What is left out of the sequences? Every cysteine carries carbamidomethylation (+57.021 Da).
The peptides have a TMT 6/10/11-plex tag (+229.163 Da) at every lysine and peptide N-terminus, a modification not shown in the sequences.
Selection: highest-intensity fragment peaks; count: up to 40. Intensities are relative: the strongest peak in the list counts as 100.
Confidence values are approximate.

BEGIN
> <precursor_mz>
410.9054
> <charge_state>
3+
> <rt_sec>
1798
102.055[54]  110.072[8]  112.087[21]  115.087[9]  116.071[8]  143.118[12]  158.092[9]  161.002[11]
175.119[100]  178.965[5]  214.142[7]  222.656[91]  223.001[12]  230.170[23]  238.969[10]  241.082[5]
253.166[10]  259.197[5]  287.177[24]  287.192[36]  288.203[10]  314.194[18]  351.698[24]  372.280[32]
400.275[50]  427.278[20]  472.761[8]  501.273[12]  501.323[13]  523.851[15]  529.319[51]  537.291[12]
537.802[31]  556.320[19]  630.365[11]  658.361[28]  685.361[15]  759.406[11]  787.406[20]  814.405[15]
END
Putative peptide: GLEEELRR
Match confidence: confident
Alternative assignments: none close
Mods: only the fixed ones | Chemical formula: C49[13C]4H92N15[15N]O17 | Mass error: +1.0 ppm | Matched intensity: 81% | Precursor neutral mass: 1229.694 Da | Residues whose order the peaks leave open: L6-R7
Interpreted peaks:
175.119: y1
222.656: y3^2+
102.055: immonium E
529.319: b3
400.275: b2
287.192: b1
372.280: a2
658.361: b4
351.698: y5^2+
287.177: y4^2+
230.170: tag ion
112.087: immonium R-NH3
427.278: y3-NH3
787.406: b5
556.320: y4-NH3
314.194: y2-NH3
685.361: y5-NH3
814.405: y6-NH3
501.323: a3
630.365: a4
759.406: a5
158.092: y1-NH3
472.761: y7^2+
214.142: y3-NH3^2+
259.197: a1

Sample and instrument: The sample is from Rattus norvegicus. The digesting enzyme was trypsin. Instrument: Q Exactive (fragmentation by HCD).